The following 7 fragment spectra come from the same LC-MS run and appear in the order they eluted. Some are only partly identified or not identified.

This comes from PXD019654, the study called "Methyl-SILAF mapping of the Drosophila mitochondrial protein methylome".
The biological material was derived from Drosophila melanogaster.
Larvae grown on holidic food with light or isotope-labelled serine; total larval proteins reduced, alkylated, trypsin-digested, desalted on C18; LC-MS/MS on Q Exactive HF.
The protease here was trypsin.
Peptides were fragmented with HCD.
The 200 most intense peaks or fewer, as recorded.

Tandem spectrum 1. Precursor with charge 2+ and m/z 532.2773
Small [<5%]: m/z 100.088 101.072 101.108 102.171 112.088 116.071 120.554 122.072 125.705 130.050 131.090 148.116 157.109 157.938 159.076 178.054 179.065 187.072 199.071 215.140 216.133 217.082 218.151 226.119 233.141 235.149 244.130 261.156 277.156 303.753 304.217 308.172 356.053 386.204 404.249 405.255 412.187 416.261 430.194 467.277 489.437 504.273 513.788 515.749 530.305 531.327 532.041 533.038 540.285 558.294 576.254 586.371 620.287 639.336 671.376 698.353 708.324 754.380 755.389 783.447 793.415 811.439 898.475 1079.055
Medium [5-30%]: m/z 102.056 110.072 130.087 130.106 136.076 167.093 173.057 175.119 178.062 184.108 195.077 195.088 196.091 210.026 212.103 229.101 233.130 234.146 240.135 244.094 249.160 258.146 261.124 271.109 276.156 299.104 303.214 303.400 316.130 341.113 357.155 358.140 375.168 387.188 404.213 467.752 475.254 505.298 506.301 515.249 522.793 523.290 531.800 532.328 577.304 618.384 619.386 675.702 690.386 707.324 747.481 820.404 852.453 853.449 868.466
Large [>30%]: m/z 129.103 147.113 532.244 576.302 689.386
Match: NPYLTAQEK [99%]
Molecular formula: C47H74N12O16
Precursor mass error: +5.1 ppm
Matched intensity: 40%
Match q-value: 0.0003
Marked peaks:
- immonium Q, 101.072
- immonium K, 101.108
- immonium E, 102.056
- y1-18, 129.103
- y1-17, 130.087
- y1-18 13C, 130.106
- y1-17 13C, 131.090
- immonium Y, 136.076
- y1, 147.113
- y1 13C, 148.116
- a2, 184.108
- b2-17, 195.077
- b2, 212.103
- y2-18, 258.146
- y2, 276.156
- b3-18, 357.155
- b3-17, 358.140
- b3, 375.168
- y3-18, 386.204
- y3-17, 387.188
- y3, 404.213
- int(TAQE), 430.194
- y4, 475.254
- y5-18, 558.294
- y5, 576.302
- y5 13C, 577.304
- y6-18, 671.376
- y6, 689.386
- y6 13C, 690.386
- y7, 852.453
- y7 13C, 853.449

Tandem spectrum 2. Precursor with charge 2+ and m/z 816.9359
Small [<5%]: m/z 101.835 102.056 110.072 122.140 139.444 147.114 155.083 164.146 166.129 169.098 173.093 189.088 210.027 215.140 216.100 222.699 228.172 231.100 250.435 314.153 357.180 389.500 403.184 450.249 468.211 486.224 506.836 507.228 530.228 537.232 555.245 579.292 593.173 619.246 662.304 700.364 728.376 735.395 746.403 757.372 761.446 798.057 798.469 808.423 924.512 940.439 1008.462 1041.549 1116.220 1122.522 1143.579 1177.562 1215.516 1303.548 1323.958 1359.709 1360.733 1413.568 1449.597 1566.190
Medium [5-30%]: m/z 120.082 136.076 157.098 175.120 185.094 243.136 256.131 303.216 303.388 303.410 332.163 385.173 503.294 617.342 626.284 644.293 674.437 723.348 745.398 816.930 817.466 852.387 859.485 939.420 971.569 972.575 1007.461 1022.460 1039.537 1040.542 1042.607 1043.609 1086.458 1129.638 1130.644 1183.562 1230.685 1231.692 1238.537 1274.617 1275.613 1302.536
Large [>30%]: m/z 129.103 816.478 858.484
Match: ATTETSALLQNAEKR [99%]
Molecular formula: C67H117N21O26
Precursor mass error: +5.7 ppm
Matched intensity: 35%
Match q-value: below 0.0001
Marked peaks:
- immonium E, 102.056
- b2-18, 155.083
- b2, 173.093
- y1, 175.120
- b3-18, 256.131
- y2, 303.216
- b4-18, 385.173
- b4, 403.184
- b5-18, 486.224
- y4, 503.294
- y5, 617.342
- b7-18, 644.293
- b7, 662.304
- y6-17, 728.376
- y6, 745.398
- y6 13C, 746.403
- b8-18, 757.372
- precursor-17^2+, 808.423
- precursor^2+, 816.930
- y7, 858.484
- y7 13C, 859.485
- y8, 971.569
- y8 13C, 972.575
- y9, 1042.607
- y9 13C, 1043.609
- y10, 1129.638
- y10 13C, 1130.644
- y11, 1230.685
- y11 13C, 1231.692
Probable second peptide in the scan: SPFSEM[+15.9949]SEGSEFQR [z=2] - b2 185.094, b3 332.163, y3 450.249, y4 579.292, y6 723.348, y7 852.387, y8 939.420, y9 1086.458, y11 1302.536, y12 1449.597

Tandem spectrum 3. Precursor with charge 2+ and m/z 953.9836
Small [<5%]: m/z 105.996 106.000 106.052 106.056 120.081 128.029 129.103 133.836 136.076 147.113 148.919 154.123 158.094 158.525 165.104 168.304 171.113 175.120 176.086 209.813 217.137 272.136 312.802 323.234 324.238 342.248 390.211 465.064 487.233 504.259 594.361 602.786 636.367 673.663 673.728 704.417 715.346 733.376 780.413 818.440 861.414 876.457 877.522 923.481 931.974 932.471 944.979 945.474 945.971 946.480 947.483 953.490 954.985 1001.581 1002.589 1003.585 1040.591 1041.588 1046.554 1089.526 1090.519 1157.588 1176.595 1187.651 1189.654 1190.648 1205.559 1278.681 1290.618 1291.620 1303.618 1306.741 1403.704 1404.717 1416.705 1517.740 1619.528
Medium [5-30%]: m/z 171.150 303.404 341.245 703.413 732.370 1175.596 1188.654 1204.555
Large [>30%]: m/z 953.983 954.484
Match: FAERLDEVEDVLTTNR [99%]
Molecular formula: C81H131N23O30
Precursor mass error: +4.9 ppm
Matched intensity: 73%
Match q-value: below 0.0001
Marked peaks:
- immonium F, 120.081
- y1-17, 158.094
- y1, 175.120
- y2-17, 272.136
- y3, 390.211
- b4-17, 487.233
- b4, 504.259
- b10^2+, 602.786
- y6, 703.413
- y6 13C, 704.417
- b6-17, 715.346
- b6, 732.370
- b6 13C, 733.376
- y13^2+, 780.413
- y7, 818.440
- b7, 861.414
- precursor-18^2+, 944.979
- precursor-17^2+, 945.474
- precursor-17^2+ 13C, 945.971
- precursor-17^2+ 13C2, 946.480
- y8, 947.483
- precursor^2+, 953.983
- precursor^2+ 13C, 954.484
- precursor^2+ 13C2, 954.985
- y9, 1046.554
- b9, 1089.526
- b9 13C, 1090.519
- y10-18, 1157.588
- y10, 1175.596
- y10 13C, 1176.595
- b10, 1204.555
- b10 13C, 1205.559
- y11, 1290.618
- y11 13C, 1291.620
- b11, 1303.618
- y12, 1403.704
- y12 13C, 1404.717
- b12, 1416.705

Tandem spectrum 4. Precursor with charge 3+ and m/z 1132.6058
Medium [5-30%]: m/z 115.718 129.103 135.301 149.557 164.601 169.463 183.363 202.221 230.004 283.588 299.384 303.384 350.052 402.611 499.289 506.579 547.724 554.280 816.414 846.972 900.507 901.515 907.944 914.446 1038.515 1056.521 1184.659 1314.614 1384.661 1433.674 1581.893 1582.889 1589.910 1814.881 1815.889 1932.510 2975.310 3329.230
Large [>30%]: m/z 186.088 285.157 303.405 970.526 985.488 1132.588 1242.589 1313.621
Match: GQVITIDKDGKDVIVPGLYAAGEAASSSVHGANR [90%]
Molecular formula: C146H239N43O50
Precursor mass error: +14.0 ppm
Matched intensity: 54%
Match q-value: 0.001
Marked peaks:
- b2, 186.088
- b3, 285.157
- b5, 499.289
- y5, 554.280
- y19^2+, 907.944
- y9, 914.446
- b9, 970.526
- y10, 985.488
- y11-18, 1038.515
- y11, 1056.521
- precursor^3+, 1132.588
- y13, 1242.589
- y14, 1313.621
- y14 13C, 1314.614
- y15, 1384.661
- b15, 1581.893
- b15 13C, 1582.889
- y19, 1814.881
- y19 13C, 1815.889

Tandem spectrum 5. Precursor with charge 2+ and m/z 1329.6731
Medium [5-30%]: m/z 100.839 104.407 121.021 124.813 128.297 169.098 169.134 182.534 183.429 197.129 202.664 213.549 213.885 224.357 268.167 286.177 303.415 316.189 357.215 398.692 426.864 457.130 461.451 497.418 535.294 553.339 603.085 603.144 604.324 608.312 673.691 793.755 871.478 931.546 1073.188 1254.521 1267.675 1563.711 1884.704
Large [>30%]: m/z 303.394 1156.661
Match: FTITYVADENGYQPQGAHLPVAPVA [60%]; alternatively another sequence or form [40%]
Marked peaks:
- y3-18, 268.167
- y3, 286.177
- int(TIT), 316.189
- y4, 357.215
- y6, 553.339
- int(PQGAHL), 604.324
- b5-18, 608.312
- y10, 931.546
- y12, 1156.661
- y13-17, 1267.675

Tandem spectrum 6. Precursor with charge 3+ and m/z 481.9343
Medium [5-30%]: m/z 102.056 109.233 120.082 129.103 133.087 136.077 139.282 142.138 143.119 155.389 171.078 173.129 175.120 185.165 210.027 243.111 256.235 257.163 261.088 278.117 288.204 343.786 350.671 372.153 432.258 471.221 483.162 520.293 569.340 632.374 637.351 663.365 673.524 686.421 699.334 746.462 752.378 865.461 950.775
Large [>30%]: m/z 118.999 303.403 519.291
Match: NQEVVELISSAVR [99%]
Molecular formula: C61H106N18O22
Precursor mass error: +5.6 ppm
Matched intensity: 36%
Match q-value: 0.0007
Marked peaks:
- immonium E, 102.056
- y1, 175.120
- b2, 243.111
- y2-17, 257.163
- b3, 372.153
- y4, 432.258
- b4, 471.221
- y5, 519.291
- y5 13C, 520.293
- y6, 632.374
- b6, 699.334

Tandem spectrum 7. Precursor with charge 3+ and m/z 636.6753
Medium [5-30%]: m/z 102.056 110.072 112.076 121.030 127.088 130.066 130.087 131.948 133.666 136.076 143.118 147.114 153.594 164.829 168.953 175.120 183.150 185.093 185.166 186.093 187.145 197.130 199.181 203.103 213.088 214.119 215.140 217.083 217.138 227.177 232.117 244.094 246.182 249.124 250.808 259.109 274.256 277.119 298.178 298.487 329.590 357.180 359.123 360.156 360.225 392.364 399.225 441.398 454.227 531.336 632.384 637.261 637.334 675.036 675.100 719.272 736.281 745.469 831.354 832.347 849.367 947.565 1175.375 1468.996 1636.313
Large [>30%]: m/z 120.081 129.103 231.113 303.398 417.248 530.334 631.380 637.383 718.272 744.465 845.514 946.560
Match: EFTDNELITTLTIGNVK [99%]
Molecular formula: C84H138N20O30
Precursor mass error: +8.0 ppm
Matched intensity: 61%
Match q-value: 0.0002
Marked peaks:
- a1, 102.056
- immonium F, 120.081
- y1-18, 129.103
- y1-17, 130.087
- y1, 147.114
- int(TT-18), 185.093
- int(IT-28), 187.145
- int(IT-18), 197.130
- int(LI-28), 199.181
- int(TT), 203.103
- int(NV), 214.119
- int(IT), 215.140
- int(TD), 217.083
- int(LI), 227.177
- int(NE), 244.094
- y2, 246.182
- a2, 249.124
- b2-18, 259.109
- b2, 277.119
- int(NEL), 357.180
- int(DNE), 359.123
- b3-18, 360.156
- y3, 360.225
- y4, 417.248
- y5, 530.334
- y5 13C, 531.336
- y6, 631.380
- y6 13C, 632.384
- b6-18, 718.272
- b6-18 13C, 719.272
- b6, 736.281
- y7, 744.465
- y7 13C, 745.469
- b7-18, 831.354
- y8, 845.514
- b7, 849.367
- y9, 946.560
- y9 13C, 947.565